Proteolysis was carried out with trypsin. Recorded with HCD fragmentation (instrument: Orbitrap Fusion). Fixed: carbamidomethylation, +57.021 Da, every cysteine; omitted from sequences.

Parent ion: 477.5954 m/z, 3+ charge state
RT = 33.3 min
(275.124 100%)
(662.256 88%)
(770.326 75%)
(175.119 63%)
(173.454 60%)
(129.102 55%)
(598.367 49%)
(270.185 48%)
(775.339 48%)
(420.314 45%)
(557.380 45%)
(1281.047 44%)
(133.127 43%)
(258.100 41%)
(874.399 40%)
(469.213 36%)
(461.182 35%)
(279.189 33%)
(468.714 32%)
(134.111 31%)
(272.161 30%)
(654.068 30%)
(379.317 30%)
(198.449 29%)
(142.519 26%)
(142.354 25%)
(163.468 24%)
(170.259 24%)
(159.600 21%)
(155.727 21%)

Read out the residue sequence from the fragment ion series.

For the precursor at m/z 477.5954 in charge state 3+, the neutral mass is 1429.764 Da.

Take a proton (1.007) as the start and read the b series from the N-terminus:
b2 275.124: +274.117 = maybe H + H
b? 662.256: +387.132 = an unassigned stretch
b? 775.339: +113.083 = L/I
b? 874.399: +99.060 = V
From the last b ion up to MH+ less water: 538.36 = an unassigned stretch

Partial sequence: {274.117}{387.132}LV{538.36}. Mass does not tell L from I, so L stands for either.

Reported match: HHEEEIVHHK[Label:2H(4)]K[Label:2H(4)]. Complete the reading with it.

The gap of 274.117 is HH, calculated 274.118.
The gap of 387.132 is EEE, calculated 387.128.
The gap of 538.36 is HHK[Label:2H(4)]K[Label:2H(4)], calculated 538.358.
Peptide mass: 1429.767 Da (calculated).

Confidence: 99%
Peak assignments: 275.12 = b(2), 662.26 = b(5), 775.34 = b(6), 420.31 = y(3), 557.38 = y(4), 133.13 = y(1)-H2O, 258.10 = b(4)-H2O^2, 874.40 = b(7), 279.19 = y(4)^2, 134.11 = y(1)-NH3